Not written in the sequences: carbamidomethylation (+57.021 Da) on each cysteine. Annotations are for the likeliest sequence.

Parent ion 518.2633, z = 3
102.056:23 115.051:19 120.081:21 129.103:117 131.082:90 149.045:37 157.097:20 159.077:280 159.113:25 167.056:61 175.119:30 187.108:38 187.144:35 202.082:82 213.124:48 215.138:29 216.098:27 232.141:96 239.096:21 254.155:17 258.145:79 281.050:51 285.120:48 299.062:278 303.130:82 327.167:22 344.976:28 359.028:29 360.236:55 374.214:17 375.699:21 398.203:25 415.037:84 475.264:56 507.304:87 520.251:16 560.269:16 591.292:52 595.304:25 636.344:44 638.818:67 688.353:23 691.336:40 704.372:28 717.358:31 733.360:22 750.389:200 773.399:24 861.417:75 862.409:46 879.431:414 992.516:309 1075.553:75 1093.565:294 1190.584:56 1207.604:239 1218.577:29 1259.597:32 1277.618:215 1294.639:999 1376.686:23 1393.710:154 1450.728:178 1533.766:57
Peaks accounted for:
175.119 → y1 +R
232.141 → y2 +G
360.236 → y3 +K
507.304 → y4 +F
254.155 → y4++
636.344 → y5 +E
750.389 → y6 +N
375.699 → y6++
879.431 → y7 +E
992.516 → y8 +L
1093.565 → y9 +T
1207.604 → y10 +N
1294.639 → y11 +S
1393.710 → y12 +V
1450.728 → y13 +G
159.077 → b2 +TG
258.145 → b3 +V
560.269 → b6 +SNT
733.360 → y6-NH3
861.417 → y7-H2O
862.409 → y7-NH3
1075.553 → y9-H2O
1190.584 → y10-NH3
595.304 → y10-H2O++
1277.618 → y11-NH3
638.818 → y11-H2O++
1376.686 → y12-NH3
688.353 → y12-H2O++
717.358 → y13-NH3++
327.167 → b4-H2O
131.082 → a2
129.103 → int(GV-CO)
157.097 → int(GV)
159.113 → int(VS-CO)
187.108 → int(VS)
187.144 → int(TL-CO)
202.082 → int(SN)
215.138 → int(TL)
216.098 → int(NT)
285.120 → int(SNT-H2O)
303.130 → int(SNT)
102.056 → immonium E
120.081 → immonium F
Likeliest peptide: TGVSNTLENEFKGR at M+1, probability 90%
Modified residues: none | Elemental formula: C65H106N20O24 | Bonds covered: 13 of 13 | Measured neutral mass: 1551.768 Da (M+1 peak) | Residues whose order the peaks leave open: none

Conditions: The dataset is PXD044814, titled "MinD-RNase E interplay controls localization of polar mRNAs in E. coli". Source organism: Escherichia coli. The sample: strain: chi1488 (minicell-producing); material: minicells (cell poles); extract: anti-GFP pull-down of MS2-GFP-bound RNA, on-bead tryptic digest. Digestion enzyme: trypsin. Run on Q Exactive Plus. Processing: isotope clusters collapsed and converted to charge 1; other peaks left as measured.